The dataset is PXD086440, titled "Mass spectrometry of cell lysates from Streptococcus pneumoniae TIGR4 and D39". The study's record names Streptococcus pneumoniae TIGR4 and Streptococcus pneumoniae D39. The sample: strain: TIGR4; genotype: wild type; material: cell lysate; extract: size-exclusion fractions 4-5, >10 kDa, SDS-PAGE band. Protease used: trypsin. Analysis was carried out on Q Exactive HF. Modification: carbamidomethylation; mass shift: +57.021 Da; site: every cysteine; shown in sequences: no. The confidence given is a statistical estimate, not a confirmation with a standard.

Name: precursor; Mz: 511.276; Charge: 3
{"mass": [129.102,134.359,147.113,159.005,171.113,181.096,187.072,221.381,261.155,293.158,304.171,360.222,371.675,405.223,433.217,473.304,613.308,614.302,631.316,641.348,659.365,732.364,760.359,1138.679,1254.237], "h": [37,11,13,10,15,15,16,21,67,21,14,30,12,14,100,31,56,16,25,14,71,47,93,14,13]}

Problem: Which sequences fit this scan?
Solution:
  RFEPTELGEIVNK, probability 99%

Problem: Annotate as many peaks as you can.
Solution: 129.102 is y1-H2O; 147.113 is y1; 171.113 is internal-LG; 187.072 is internal-GE; 261.155 is y2; 304.171 is b2; 360.222 is y3; 371.675 is b6-H2O++; 405.223 is a3; 433.217 is b3; 473.304 is y4; 613.308 is b5-H2O; 631.316 is b5; 659.365 is y6; 732.364 is a6; 760.359 is b6

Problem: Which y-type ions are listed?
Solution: y1, y2, y3, y4 and y6.